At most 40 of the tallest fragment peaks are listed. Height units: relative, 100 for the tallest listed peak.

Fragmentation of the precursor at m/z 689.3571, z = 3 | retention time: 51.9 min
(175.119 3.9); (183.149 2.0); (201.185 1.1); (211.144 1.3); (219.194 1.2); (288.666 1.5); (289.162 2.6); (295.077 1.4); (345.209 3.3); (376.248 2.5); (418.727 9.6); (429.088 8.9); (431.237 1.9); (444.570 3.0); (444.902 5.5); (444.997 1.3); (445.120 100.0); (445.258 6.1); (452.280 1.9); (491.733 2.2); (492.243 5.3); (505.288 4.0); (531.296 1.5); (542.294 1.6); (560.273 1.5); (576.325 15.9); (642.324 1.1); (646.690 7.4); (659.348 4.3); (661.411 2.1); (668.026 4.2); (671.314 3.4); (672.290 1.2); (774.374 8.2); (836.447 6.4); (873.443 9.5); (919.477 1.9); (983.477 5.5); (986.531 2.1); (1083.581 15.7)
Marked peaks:
175.119  y1 +R
289.162  y2 +N
659.348  y5 +QLE
774.374  y6 +D
873.443  y7 +V
986.531  y8 +L
1083.581  y9 +P
542.294  y9^2
376.248  b1 +(+304.21)-A
505.288  b2 +E
576.325  b3 +A
836.447  b5 +LM(+15.99)
983.477  b6 +M(+15.99)
642.324  y5-NH3
919.477  b6-CH4SO
668.026  parent-CH4SO^3
Top candidate: (+304.21)-AEALM(+15.99)M(+15.99)PLVDQLENR
ID confidence: firm, 99%
Theoretical neutral mass: 2065.0491 Da
Precursor error: +0.2 ppm
Bond coverage: 11 of 14
Source protein: HEAT repeat-containing protein 1 (Heatr1, M0R3U0)
Precursor neutral mass: 2065.049 Da

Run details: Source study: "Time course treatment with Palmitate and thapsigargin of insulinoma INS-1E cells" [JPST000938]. The biological material was derived from Rattus rattus. Conditions of this sample: material: INS-1E insulinoma cells; strain: INS-1E. The proteins underwent trypsin digestion. Note that the data were acquired on LTQ Orbitrap Velos with HCD fragmentation.